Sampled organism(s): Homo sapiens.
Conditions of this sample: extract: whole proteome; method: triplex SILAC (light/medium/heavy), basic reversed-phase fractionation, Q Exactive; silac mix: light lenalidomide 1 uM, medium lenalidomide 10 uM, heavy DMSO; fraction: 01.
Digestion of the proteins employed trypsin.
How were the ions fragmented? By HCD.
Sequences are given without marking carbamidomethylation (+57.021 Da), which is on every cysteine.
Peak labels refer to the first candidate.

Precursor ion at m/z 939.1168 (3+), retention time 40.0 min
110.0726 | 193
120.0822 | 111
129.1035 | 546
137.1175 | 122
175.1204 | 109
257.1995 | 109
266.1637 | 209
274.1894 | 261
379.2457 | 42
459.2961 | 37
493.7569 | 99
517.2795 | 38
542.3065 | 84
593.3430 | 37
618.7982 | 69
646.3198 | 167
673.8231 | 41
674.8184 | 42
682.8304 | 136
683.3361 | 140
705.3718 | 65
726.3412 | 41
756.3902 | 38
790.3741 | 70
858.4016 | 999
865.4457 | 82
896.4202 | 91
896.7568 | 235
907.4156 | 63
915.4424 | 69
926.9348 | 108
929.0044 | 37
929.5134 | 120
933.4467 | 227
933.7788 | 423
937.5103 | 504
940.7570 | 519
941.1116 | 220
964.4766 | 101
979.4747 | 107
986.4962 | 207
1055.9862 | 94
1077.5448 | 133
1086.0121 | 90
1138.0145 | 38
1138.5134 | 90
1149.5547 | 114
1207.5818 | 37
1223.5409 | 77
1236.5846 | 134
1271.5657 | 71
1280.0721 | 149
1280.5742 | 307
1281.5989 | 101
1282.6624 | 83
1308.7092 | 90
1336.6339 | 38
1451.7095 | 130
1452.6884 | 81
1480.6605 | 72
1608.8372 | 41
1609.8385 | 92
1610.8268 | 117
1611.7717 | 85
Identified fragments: 175.1204 -> y1, 274.1894 -> y2, 517.2795 -> y4, 646.3198 -> y5, 858.4016 -> y7, 986.4962 -> y8, 493.7569 -> y8++, 1149.5547 -> y9, 1236.5846 -> y10, 618.7982 -> y10++, 682.8304 -> y11++, 1055.9862 -> y17++, 1280.0721 -> y21++, 896.4202 -> y22+++, 257.1995 -> b2, 129.1035 -> b2++, 542.3065 -> b5, 705.3718 -> b6, 964.4766 -> b8, 1077.5448 -> b9, 1451.7095 -> b12, 726.3412 -> b12++, 790.3741 -> b13++, 979.4747 -> b16++, 1271.5657 -> b21++, 673.8231 -> y11-H2O++, 933.4467 -> p-NH3+++, 683.3361 -> y11++ isotope, 896.7568 -> y22+++ isotope, 933.7788 -> p-NH3+++ isotope, 1280.5742 -> y21++ isotope
Leading candidate: KKNGNYCVLQMDQSYKPDENEVR (prob. 99%)
Formula: C118H187N35O41S2
Theoretical neutral mass: 2814.3065 Da
Precursor error: +7.8 ppm
Intensity explained: 60%
Protein match: Bifunctional purine biosynthesis protein ATIC (ATIC, P31939)
Position in protein: 357-379
Species: Homo sapiens
Measured neutral mass: 2814.329 Da
Order not fixed by the main ion series: N3-N5, C7-V8, Q10-D12, P17-D18, N20-E21